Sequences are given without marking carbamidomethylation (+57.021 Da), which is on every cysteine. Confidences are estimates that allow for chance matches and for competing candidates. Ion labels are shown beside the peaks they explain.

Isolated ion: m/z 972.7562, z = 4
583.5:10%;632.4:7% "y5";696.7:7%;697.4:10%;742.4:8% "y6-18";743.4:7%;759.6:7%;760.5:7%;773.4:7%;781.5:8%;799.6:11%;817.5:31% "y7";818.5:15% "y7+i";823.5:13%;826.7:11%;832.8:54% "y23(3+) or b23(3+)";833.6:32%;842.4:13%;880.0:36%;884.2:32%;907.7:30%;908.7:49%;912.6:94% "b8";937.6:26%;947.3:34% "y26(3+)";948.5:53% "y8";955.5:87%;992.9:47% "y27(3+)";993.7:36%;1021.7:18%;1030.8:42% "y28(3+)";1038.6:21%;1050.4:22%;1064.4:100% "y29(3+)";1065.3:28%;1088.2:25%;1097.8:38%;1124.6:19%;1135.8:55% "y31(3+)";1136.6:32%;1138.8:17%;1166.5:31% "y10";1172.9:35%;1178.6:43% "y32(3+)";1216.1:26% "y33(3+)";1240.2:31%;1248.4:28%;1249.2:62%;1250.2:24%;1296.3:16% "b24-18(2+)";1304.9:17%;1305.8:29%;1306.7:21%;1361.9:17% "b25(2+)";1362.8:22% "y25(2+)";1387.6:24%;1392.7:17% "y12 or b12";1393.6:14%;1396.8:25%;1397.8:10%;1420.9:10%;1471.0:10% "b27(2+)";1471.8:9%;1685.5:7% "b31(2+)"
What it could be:
- EIIQDVTLHDLDVANAR(+10)PQGGQDILSMMGQLMK(+8)PK(+8) [0.99]
Modified residues: a heavy SILAC label on R17, a heavy SILAC label on K33 and a heavy SILAC label on K35; Theoretical neutral mass: 3886.9954 Da; Mass error: +0.1 ppm; Explained intensity: 42%; Bond coverage: 13 of 34; From protein: RuvB-like 1 (RUVBL1, Q9Y265); Protein's organism: Homo sapiens; Measured neutral mass: 3886.996 Da; Residues whose order the peaks leave open: E1-I2, D5-V6, L11-L25, S26-M27, G29-Q30, M32-K35

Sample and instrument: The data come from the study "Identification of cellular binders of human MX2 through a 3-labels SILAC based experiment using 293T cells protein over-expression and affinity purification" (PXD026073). Derived from Homo sapiens. For digestion, trypsin was used. Tandem mass spectra were obtained on LTQ Orbitrap Velos. Low-resolution MS/MS; allow 0.5 m/z on fragment masses.